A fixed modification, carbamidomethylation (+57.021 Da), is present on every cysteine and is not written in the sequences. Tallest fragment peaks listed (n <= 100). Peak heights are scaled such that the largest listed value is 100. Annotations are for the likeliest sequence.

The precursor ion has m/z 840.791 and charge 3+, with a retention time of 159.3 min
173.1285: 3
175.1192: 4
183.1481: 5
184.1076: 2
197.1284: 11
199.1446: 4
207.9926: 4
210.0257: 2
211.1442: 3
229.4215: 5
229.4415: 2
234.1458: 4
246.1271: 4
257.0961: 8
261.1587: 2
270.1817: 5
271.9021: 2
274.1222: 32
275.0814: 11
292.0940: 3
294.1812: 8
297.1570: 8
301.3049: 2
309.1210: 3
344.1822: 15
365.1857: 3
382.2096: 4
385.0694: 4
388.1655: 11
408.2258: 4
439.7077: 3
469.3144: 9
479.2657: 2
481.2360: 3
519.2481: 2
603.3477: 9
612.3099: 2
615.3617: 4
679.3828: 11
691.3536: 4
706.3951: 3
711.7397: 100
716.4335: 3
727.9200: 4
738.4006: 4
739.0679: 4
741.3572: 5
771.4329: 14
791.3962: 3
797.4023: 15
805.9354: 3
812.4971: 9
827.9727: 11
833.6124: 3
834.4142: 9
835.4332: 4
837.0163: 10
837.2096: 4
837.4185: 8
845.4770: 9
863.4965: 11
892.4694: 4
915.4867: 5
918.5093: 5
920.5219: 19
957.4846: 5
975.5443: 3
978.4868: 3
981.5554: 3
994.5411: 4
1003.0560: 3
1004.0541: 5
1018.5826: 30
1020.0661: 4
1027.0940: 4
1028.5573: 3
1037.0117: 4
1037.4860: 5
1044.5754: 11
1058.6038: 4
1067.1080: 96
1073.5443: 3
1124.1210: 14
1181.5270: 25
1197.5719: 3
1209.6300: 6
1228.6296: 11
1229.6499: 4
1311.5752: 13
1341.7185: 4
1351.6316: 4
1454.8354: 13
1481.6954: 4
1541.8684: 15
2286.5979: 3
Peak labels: 1044.58 -> y9, 679.38 -> y12++ +TVI, 1454.84 -> y13 +P, 727.92 -> y13++, 1541.87 -> y14 +S, 771.43 -> y14++, 827.97 -> y15++ +I, 863.50 -> y16++ +A, 920.52 -> y17++ +N, 1018.58 -> y19++ +PV, 1067.11 -> y20++ +P, 711.74 -> y20+++, 1124.12 -> y21++ +N, 274.12 -> b2 +LC, 388.17 -> b3 +N, 1058.60 -> y20-NH3++, 246.13 -> a2, 294.18 -> int PPV, 344.18 -> int ITE, 382.21 -> int PVNA, 408.23 -> int NPPV
Interpretation: LCNPPVNAISPTVITEVRNGLQK
Chance of being right: 0.90
Alternative assignments: nothing close
Modified residues: only the fixed ones; Matched intensity: 54%; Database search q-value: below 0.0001; Taxon: Mus musculus; Precursor neutral mass: 2519.351 Da

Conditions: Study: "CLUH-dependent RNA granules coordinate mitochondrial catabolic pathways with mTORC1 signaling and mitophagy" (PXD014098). Sample: Mus musculus. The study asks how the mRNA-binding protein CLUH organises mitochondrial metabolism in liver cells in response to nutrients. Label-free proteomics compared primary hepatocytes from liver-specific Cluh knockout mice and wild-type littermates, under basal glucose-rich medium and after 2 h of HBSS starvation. Proteins extracted in 4% SDS, acetone precipitated, reduced/alkylated, LysC/trypsin digested, SDB-RPS StageTip desalted; Easy nLC 1000 with 50 cm C18 column, 240 min gradient, Q Exactive Plus DDA top10 HCD; MaxQuant LFQ. Recorded for this sample: material: primary hepatocytes; genotype: liver-specific Cluh knockout. Digestion enzyme: trypsin. Precursors were fragmented using HCD.